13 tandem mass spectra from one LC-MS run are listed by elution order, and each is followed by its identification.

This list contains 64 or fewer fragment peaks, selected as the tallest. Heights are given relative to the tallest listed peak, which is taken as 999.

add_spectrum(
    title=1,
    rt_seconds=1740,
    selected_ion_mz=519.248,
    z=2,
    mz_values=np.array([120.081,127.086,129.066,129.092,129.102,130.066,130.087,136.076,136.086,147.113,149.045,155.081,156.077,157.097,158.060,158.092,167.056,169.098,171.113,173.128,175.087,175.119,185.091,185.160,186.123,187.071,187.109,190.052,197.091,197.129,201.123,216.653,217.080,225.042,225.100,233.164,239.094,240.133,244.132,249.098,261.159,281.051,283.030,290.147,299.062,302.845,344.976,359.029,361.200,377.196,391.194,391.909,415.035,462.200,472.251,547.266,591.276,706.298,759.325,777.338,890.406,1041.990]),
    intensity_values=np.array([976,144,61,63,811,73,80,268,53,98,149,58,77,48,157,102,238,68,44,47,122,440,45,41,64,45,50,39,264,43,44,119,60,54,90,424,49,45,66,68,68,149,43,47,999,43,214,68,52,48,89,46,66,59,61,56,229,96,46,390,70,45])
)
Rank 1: FIADAETDR
Probability correct: 99%
Could also be: none in contention
Mods: none
Elemental formula: C44H68N12O17
Explained intensity: 33%
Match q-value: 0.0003
Order not shown by the fragments: F1-I2, A5-E6
Peak assignments: 120.081 -> F immonium, 175.119 -> y1, 233.164 -> a2, 777.338 -> y7, 591.276 -> y5, 158.092 -> y1-NH3, 706.298 -> y6, 391.194 -> y3, 261.159 -> b2, 290.147 -> y2, 759.325 -> y7-H2O

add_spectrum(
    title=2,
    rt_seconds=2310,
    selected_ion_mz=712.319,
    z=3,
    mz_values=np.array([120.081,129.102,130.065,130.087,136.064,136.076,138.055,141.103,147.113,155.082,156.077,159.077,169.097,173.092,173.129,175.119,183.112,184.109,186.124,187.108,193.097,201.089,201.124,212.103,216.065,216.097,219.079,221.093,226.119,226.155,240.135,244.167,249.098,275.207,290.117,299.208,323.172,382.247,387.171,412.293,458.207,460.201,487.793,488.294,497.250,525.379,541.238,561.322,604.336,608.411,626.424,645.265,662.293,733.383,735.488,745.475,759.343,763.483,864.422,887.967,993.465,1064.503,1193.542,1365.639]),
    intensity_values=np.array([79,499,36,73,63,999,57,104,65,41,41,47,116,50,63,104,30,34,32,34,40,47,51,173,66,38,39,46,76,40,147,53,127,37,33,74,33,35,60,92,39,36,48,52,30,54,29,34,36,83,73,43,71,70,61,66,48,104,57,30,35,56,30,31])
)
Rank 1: YGYPAAM(+15.99)ATEAEMENTNKK
Probability correct: 99%
Could also be: none in contention
Mods: oxidation on M7
Elemental formula: C90H139N23O33S2
Explained intensity: 46%
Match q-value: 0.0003
Order not shown by the fragments: Y1-G2, Y3-M7, A8-T9, N15-N17
Peak assignments: 136.076 -> Y immonium, 129.102 -> y1-H2O, 240.135 -> internal-PAA, 130.087 -> y1-NH3, 733.383 -> y6, 147.113 -> y1, 387.171 -> internal-PAAM(+15.99), 864.422 -> y7, 1064.503 -> y9, 221.093 -> b2, 193.097 -> a2, 458.207 -> internal-PAAM(+15.99)A, 275.207 -> y2, 604.336 -> y5, 993.465 -> y8, 290.117 -> internal-AAM(+15.99), 1365.639 -> y12, 1193.542 -> y10

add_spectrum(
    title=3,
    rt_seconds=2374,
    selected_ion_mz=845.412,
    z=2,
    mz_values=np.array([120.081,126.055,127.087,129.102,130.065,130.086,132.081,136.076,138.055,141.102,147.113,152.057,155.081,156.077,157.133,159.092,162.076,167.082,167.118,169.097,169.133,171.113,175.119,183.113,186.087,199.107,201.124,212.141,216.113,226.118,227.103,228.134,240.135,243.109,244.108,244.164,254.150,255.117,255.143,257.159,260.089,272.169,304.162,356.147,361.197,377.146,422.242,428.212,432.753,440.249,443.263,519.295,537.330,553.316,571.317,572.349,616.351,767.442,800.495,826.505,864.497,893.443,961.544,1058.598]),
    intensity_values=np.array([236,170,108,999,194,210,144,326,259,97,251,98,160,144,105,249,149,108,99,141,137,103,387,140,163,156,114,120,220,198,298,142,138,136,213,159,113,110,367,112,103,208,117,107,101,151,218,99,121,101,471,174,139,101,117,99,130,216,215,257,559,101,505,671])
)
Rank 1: GWSGDEPPPPVQPAQK
Probability correct: 99%
Could also be: none in contention
Mods: none
Elemental formula: C76H112N20O24
Explained intensity: 42%
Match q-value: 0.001
Order not shown by the fragments: G1-W2, S3-E6, P10-V11, P13-Q15
Peak assignments: 129.102 -> y1-H2O, 1058.598 -> y10, 864.497 -> y8, 961.544 -> y9, 443.263 -> y4, 147.113 -> y1, 159.092 -> W immonium, 216.113 -> a2, 422.242 -> internal-PPVQ, 767.442 -> y7, 244.108 -> b2, 130.086 -> y1-NH3, 519.295 -> internal-PPPVQ, 432.753 -> y8 2+, 571.317 -> y5, 257.159 -> y2-H2O, 260.089 -> internal-SGD

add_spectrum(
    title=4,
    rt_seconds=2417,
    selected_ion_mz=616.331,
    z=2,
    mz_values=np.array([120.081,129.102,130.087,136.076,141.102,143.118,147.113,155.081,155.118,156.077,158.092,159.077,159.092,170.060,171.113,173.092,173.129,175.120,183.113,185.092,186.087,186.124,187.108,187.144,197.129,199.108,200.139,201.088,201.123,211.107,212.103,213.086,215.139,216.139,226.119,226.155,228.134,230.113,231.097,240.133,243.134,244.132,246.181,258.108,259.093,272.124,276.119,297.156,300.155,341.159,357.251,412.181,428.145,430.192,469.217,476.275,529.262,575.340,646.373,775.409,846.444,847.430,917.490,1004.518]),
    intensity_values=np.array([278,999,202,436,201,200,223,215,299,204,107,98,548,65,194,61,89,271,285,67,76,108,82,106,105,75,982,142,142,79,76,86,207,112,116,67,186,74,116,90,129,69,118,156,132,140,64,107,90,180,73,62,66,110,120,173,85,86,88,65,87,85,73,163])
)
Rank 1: NISAAEAVTEVK
Probability correct: 99%
Could also be: none in contention
Mods: none
Elemental formula: C52H90N14O20
Explained intensity: 38%
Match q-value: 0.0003
Order not shown by the fragments: N1-I2, T9-E10
Peak assignments: 129.102 -> y1-H2O, 200.139 -> a2, 147.113 -> y1, 130.087 -> y1-NH3, 228.134 -> b2, 476.275 -> y4, 1004.518 -> y10, 272.124 -> internal-AAE, 246.181 -> y2, 297.156 -> b3-H2O, 300.155 -> internal-EAV, 646.373 -> y6, 846.444 -> y8, 575.340 -> y5, 211.107 -> b2-NH3, 212.103 -> internal-SAA-H2O, 230.113 -> internal-SAA, 917.490 -> y9, 775.409 -> y7

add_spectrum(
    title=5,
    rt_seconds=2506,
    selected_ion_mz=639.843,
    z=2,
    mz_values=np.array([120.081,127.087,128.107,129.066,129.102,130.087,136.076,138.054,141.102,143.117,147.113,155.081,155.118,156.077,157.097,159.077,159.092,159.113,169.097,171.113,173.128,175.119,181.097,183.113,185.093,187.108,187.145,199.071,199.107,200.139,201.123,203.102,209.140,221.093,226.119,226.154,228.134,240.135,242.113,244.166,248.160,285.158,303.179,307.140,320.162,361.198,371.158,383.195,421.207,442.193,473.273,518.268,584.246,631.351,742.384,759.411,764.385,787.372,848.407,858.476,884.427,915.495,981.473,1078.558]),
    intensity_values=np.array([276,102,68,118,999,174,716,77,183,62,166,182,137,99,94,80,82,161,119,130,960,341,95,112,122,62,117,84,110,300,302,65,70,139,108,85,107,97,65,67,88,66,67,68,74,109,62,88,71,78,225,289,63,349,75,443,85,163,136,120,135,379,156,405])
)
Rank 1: TVYGVQLSQQR
Probability correct: 99%
Could also be: none in contention
Mods: none
Elemental formula: C55H91N17O18
Explained intensity: 57%
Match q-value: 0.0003
Order not shown by the fragments: T1-V2, S8-Q9
Peak assignments: 129.102 -> internal-GV-CO, 173.128 -> a2, 136.076 -> Y immonium, 759.411 -> y6, 1078.558 -> y9, 915.495 -> y8, 631.351 -> y5, 175.119 -> y1, 201.123 -> b2, 200.139 -> internal-VQ-CO, 518.268 -> y4, 221.093 -> internal-YG, 858.476 -> y7, 183.113 -> b2-H2O, 228.134 -> internal-VQ, 157.097 -> internal-GV, 742.384 -> y6-NH3, 320.162 -> internal-VYG, 421.207 -> b4, 303.179 -> y2, 285.158 -> internal-GVQ

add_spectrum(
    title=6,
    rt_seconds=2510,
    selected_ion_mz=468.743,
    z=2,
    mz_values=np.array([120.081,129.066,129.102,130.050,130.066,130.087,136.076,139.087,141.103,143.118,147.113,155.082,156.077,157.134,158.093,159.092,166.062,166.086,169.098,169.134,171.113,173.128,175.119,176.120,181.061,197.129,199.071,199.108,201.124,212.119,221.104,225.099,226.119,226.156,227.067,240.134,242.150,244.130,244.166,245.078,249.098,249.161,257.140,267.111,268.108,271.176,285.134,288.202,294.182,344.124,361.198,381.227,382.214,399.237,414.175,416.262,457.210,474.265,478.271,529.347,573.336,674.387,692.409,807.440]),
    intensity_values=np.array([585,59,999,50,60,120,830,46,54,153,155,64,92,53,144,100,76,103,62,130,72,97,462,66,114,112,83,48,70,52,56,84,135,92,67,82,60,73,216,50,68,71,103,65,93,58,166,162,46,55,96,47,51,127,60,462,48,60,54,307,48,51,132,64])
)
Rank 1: EDYIQLR
Probability correct: 99%
Could also be: none in contention
Mods: none
Elemental formula: C41H65N11O14
Explained intensity: 34%
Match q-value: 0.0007
Order not shown by the fragments: none
Peak assignments: 136.076 -> Y immonium, 175.119 -> y1, 416.262 -> y3, 529.347 -> y4, 288.202 -> y2, 158.093 -> y1-NH3, 692.409 -> y5, 399.237 -> y3-NH3, 227.067 -> b2-H2O, 807.440 -> y6, 271.176 -> y2-NH3, 245.078 -> b2

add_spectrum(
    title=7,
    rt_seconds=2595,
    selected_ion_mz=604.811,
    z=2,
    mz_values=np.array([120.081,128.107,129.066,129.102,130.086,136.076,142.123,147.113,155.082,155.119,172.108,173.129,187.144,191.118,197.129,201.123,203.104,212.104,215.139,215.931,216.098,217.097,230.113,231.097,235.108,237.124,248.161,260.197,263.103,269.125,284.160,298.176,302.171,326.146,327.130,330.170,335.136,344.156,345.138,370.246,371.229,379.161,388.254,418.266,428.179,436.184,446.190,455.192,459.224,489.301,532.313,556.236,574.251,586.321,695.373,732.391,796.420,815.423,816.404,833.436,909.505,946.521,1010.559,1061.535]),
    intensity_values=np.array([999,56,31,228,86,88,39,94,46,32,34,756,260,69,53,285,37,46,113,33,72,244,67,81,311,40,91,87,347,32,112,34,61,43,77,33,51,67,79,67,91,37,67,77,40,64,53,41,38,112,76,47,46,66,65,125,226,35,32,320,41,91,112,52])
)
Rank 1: FDITENTQLK
Probability correct: 99%
Could also be: none in contention
Mods: none
Elemental formula: C53H85N13O19
Explained intensity: 59%
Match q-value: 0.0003
Order not shown by the fragments: none
Peak assignments: 120.081 -> F immonium, 263.103 -> b2, 833.436 -> y7, 235.108 -> a2, 187.144 -> internal-IT-CO, 129.102 -> y1-H2O, 732.391 -> y6, 215.139 -> internal-IT, 489.301 -> y4, 147.113 -> y1, 946.521 -> y8, 371.229 -> y3-NH3, 260.197 -> y2, 130.086 -> y1-NH3, 231.097 -> internal-TE, 345.138 -> internal-TEN, 327.130 -> internal-TEN-H2O, 216.098 -> internal-NT, 344.156 -> internal-NTQ, 230.113 -> internal-TQ, 388.254 -> y3, 370.246 -> y3-H2O, 586.321 -> y5-NH3, 302.171 -> y5 2+, 197.129 -> internal-IT-H2O, 446.190 -> internal-TENT, 1061.535 -> y9, 212.104 -> internal-TQ-H2O, 326.146 -> internal-NTQ-H2O, 459.224 -> b4-H2O, 203.104 -> internal-TE-CO, 815.423 -> y7-H2O, 816.404 -> y7-NH3

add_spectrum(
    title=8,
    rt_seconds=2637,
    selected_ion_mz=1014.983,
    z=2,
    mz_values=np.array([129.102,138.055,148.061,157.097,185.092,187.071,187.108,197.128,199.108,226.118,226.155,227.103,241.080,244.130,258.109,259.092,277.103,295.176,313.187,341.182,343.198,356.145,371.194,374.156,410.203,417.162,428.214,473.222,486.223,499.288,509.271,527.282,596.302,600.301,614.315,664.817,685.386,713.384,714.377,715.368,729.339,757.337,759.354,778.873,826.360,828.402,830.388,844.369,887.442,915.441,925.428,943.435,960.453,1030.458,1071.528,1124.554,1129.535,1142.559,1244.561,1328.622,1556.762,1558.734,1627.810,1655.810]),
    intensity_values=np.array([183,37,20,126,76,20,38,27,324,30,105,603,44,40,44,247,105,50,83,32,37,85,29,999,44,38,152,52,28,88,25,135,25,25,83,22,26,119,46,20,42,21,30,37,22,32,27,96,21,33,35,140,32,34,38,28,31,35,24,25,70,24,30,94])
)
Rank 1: SPKDVSDDVKAGEIDVPEE
Probability correct: 99%
Could also be: none in contention
Mods: none
Elemental formula: C85H137N21O36
Explained intensity: 86%
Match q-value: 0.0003
Order not shown by the fragments: S1-P2, I14-D15
Peak assignments: 374.156 -> y3, 227.103 -> internal-PE, 199.108 -> internal-PE-CO, 259.092 -> y2-H2O, 428.214 -> b4, 943.435 -> b9, 527.282 -> b5, 157.097 -> a2, 226.155 -> internal-PK, 277.103 -> y2, 844.369 -> b8, 1655.810 -> b16, 499.288 -> a5, 356.145 -> y3-H2O, 313.187 -> b3, 614.315 -> b6, 185.092 -> b2, 1556.762 -> b15, 473.222 -> y4, 295.176 -> b3-H2O, 258.109 -> internal-AGE, 410.203 -> b4-H2O, 729.339 -> b7, 244.130 -> internal-KD, 417.162 -> internal-DVSD, 1071.528 -> b10, 187.108 -> internal-VS, 343.198 -> internal-KDV, 778.873 -> b15 2+, 925.428 -> b9-H2O, 1142.559 -> b11, 915.441 -> a9, 341.182 -> internal-PKD, 828.402 -> b16 2+, 1627.810 -> a16, 371.194 -> internal-AGEI, 1124.554 -> b11-H2O, 197.128 -> internal-VP, 830.388 -> y7, 1328.622 -> b13, 509.271 -> b5-H2O, 600.301 -> b12 2+, 596.302 -> b6-H2O, 664.817 -> b13 2+, 826.360 -> b8-H2O, 148.061 -> y1, 187.071 -> internal-GE

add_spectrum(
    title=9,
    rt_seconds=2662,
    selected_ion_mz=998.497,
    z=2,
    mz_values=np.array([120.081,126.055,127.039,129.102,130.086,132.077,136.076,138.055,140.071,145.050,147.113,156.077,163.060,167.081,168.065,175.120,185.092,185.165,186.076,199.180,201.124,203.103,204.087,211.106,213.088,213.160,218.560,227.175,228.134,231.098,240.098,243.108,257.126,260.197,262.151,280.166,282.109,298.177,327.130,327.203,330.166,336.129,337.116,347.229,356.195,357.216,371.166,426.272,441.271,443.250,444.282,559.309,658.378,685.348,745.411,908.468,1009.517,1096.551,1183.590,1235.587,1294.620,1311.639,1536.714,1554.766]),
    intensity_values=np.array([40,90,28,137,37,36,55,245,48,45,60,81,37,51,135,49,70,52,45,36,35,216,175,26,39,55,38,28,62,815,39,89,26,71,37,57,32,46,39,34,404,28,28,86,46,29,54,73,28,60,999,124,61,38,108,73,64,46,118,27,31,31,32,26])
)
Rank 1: TEVINQQSSTYSVDPSLK
Probability correct: 99%
Could also be: none in contention
Mods: none
Elemental formula: C85H138N22O33
Explained intensity: 75%
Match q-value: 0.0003
Order not shown by the fragments: T1-E2, N5-Q6
Peak assignments: 444.282 -> y4, 231.098 -> b2, 330.166 -> b3, 203.103 -> a2, 129.102 -> y1-H2O, 559.309 -> y5, 1183.590 -> y11, 745.411 -> y7, 243.108 -> internal-NQ, 347.229 -> y3, 426.272 -> y4-H2O, 908.468 -> y8, 260.197 -> y2, 185.092 -> internal-PS, 1009.517 -> y9, 228.134 -> internal-IN, 658.378 -> y6, 443.250 -> b4, 147.113 -> y1, 280.166 -> internal-PSL-H2O, 213.160 -> internal-VI, 136.076 -> Y immonium, 371.166 -> internal-NQQ, 185.165 -> internal-VI-CO, 167.081 -> internal-PS-H2O, 356.195 -> internal-INQ, 298.177 -> internal-PSL, 1096.551 -> y10, 213.088 -> b2-H2O, 685.348 -> b6, 130.086 -> y1-NH3, 201.124 -> internal-SL, 327.203 -> internal-VIN, 1536.714 -> y14-NH3, 1294.620 -> y12-NH3, 1311.639 -> y12, 257.126 -> internal-QQ

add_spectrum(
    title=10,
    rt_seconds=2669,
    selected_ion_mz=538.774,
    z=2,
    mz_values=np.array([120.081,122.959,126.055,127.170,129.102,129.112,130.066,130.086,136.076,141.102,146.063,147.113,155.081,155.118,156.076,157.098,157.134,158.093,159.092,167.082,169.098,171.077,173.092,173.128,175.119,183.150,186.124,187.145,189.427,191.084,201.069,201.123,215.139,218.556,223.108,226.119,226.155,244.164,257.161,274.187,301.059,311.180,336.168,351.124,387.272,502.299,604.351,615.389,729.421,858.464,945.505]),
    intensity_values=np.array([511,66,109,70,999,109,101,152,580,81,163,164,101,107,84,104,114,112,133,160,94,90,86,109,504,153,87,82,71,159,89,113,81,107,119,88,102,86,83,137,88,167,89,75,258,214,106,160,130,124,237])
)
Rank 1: MSENLDIVR
Probability correct: 99%
Could also be: none in contention
Mods: none
Elemental formula: C44H77N13O16S
Explained intensity: 29%
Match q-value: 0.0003
Order not shown by the fragments: none
Peak assignments: 175.119 -> y1, 387.272 -> y3, 945.505 -> y8, 502.299 -> y4, 615.389 -> y5, 191.084 -> a2, 274.187 -> y2, 729.421 -> y6, 858.464 -> y7, 158.093 -> y1-NH3, 129.112 -> R immonium, 201.069 -> b2-H2O, 257.161 -> y2-NH3

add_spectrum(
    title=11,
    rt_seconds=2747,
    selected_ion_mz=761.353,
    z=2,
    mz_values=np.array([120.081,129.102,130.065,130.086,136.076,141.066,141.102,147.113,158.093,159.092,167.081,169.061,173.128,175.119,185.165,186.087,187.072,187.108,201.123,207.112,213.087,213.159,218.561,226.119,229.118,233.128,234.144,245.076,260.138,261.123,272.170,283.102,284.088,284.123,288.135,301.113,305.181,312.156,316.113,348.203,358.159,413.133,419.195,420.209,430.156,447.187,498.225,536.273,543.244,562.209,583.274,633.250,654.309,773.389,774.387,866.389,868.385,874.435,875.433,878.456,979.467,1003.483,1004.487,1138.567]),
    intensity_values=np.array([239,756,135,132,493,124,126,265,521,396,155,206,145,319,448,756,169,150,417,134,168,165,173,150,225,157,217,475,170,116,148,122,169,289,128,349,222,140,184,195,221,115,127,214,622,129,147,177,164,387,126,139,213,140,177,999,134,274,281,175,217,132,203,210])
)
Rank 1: NADEIIPDAYDASK
Probability correct: 90%
Could also be: none in contention
Mods: none
Elemental formula: C65H100N16O26
Explained intensity: 50%
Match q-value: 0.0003
Order not shown by the fragments: N1-A2, P7-D8
Peak assignments: 866.389 -> y8, 129.102 -> y1-H2O, 186.087 -> b2, 430.156 -> b4, 158.093 -> a2, 136.076 -> Y immonium, 301.113 -> b3, 284.123 -> internal-PDA, 147.113 -> y1, 305.181 -> y3, 358.159 -> internal-DEI, 979.467 -> y9, 234.144 -> y2, 420.209 -> y4, 654.309 -> y6, 169.061 -> b2-NH3, 316.113 -> internal-ADE, 284.088 -> b3-NH3, 543.244 -> b5, 633.250 -> internal-PDAYDA, 130.086 -> y1-NH3, 447.187 -> internal-PDAY, 583.274 -> y5, 283.102 -> b3-H2O, 413.133 -> b4-NH3

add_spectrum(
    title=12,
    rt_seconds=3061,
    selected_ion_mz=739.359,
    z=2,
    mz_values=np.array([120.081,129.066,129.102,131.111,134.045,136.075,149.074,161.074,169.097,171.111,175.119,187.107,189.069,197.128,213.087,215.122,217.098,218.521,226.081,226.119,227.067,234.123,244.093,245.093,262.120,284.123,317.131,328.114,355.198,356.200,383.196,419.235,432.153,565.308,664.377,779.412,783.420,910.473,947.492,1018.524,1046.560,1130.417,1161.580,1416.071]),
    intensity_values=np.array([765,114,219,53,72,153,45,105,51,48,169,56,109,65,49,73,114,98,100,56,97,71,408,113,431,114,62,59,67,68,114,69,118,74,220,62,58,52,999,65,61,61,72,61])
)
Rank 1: GMQDVPADVVFGSR
Probability correct: 99%
Could also be: none in contention
Mods: none
Elemental formula: C63H100N18O21S
Explained intensity: 56%
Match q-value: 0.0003
Order not shown by the fragments: G1-M2, P6-D8, V10-S13
Peak assignments: 947.492 -> y9, 120.081 -> F immonium, 244.093 -> internal-QD, 664.377 -> y6, 175.119 -> y1, 432.153 -> b4, 284.123 -> internal-PAD, 189.069 -> b2, 161.074 -> a2, 565.308 -> y5, 1161.580 -> y11, 197.128 -> internal-VP, 317.131 -> b3, 1046.560 -> y10, 169.097 -> internal-PA

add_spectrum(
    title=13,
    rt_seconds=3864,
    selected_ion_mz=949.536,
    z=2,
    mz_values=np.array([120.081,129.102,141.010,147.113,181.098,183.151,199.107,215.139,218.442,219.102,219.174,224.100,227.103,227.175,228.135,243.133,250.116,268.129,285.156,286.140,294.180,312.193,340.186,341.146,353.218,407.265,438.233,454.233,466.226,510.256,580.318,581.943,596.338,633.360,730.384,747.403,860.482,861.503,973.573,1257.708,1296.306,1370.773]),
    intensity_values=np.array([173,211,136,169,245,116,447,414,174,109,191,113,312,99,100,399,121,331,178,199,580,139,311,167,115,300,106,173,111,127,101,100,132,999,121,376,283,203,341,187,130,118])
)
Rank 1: LESPTLGNLLLNPEIFK
Probability correct: 99%
Could also be: none in contention
Mods: none
Elemental formula: C88H144N20O26
Explained intensity: 78%
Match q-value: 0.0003
Order not shown by the fragments: L1-E2, S3-L6, G7-L9, P13-E14
Peak assignments: 633.360 -> y5, 294.180 -> y2, 199.107 -> internal-PT, 215.139 -> a2, 243.133 -> b2, 747.403 -> y6, 973.573 -> y8, 268.129 -> internal-SPT-H2O, 227.103 -> internal-PE, 340.186 -> internal-PEI, 407.265 -> y3, 860.482 -> y7, 181.098 -> internal-PT-H2O, 129.102 -> y1-H2O, 286.140 -> internal-SPT, 1257.708 -> y11, 285.156 -> internal-LGN, 120.081 -> F immonium, 147.113 -> y1, 341.146 -> internal-NPE, 312.193 -> internal-PTL, 596.338 -> internal-PTLGNL, 510.256 -> b5-H2O, 730.384 -> y6-NH3, 228.135 -> internal-NL, 227.175 -> internal-LL

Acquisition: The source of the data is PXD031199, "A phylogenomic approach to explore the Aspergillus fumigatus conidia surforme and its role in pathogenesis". Experimental condition: material: conidial surface peptides (trypsin shaving); medium: potato dextrose agar. The digest was prepared with trypsin. Measurements were performed with Q Exactive HF as the instrument.